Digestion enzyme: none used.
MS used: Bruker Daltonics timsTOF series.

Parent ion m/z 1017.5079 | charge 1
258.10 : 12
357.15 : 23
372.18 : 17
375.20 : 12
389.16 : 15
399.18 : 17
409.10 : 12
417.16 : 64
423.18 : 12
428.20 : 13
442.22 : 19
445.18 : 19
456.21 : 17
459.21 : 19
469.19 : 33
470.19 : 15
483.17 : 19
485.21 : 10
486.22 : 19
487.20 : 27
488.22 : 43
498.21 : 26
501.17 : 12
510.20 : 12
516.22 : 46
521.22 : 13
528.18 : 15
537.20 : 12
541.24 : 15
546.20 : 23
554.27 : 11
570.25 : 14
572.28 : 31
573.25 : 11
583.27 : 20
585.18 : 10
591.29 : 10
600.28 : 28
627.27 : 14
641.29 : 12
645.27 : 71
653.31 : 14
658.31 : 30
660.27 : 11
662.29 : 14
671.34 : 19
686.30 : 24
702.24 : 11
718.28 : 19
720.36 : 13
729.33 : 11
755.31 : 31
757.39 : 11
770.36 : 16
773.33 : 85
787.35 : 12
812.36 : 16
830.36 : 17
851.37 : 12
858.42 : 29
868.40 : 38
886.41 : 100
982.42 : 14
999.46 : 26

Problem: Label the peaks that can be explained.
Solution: a4 = 389.16, b4 = 417.16, internal EVEQ = 486.22, b5 = 516.22, b6 = 645.27, b7-H2O = 755.31, b7 = 773.33, a8 = 858.42, b8-H2O = 868.40, b8 = 886.41

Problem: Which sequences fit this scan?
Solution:
  SEAEVEQLL [very high]
Probable second peptide in the scan: EEIDLETGI [z=1] - b3 = 372.18, b4 = 487.20, b5 = 600.28, b6 = 729.33, b7 = 830.36